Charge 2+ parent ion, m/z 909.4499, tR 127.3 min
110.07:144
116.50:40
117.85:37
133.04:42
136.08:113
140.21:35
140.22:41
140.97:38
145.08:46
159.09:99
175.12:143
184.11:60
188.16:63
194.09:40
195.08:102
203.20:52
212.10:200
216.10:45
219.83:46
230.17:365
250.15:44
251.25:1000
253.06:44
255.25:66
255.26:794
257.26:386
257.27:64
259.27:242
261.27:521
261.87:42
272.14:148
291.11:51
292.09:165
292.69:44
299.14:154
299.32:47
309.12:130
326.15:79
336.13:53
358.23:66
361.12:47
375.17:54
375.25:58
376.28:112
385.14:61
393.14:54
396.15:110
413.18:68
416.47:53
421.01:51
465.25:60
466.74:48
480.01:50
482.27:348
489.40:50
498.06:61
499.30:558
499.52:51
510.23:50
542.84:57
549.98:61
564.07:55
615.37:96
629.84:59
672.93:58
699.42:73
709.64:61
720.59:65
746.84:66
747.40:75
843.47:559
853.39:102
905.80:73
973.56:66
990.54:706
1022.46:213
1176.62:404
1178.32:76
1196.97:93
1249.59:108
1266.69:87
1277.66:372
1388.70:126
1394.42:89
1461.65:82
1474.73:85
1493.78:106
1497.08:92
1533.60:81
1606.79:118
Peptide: NPNSQTWFGSTVPLNR (confident)
Mods: none; Molecular formula: C80H120N24O25; Calculated monoisotopic mass: 1816.8856 Da; Matched intensity: 38%; Cleavages seen: 10 of 15; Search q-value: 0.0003; Protein: Uncharacterized protein (MGAL_10B091031, A0A8B6BW23); Species: Mytilus galloprovincialis; Residues whose order the peaks leave open: N1-P2, G9-S10, T11-V12, P13-N15
Marked peaks:
- W immonium, 159.09
- y1, 175.12
- a2, 184.11
- b2-H2O, 194.09
- b2-NH3, 195.08
- b2, 212.10
- y2-NH3, 272.14
- internal-PNS, 299.14
- b3-NH3, 309.12
- b3, 326.15
- b4-NH3, 396.15
- b4, 413.18
- y4-NH3, 482.27
- y4, 499.30
- y6, 699.42
- y8, 843.47
- y9, 990.54
- y10, 1176.62
- y11, 1277.66
- y12-NH3, 1388.70
- y13-H2O, 1474.73
- y14, 1606.79

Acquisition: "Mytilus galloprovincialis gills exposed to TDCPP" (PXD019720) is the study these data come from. The biological source of the sample is Mytilus galloprovincialis. The sample: run type: fraction series; material: gills; mixed conditions: control, solvent control (acetone) and TDCPP 10 µg/L at 7 and 28 days; extract: high pH reversed-phase peptide fraction; fraction: fraction 5. Proteolytic enzyme: trypsin. Measurements were performed with LTQ Orbitrap Elite as the instrument.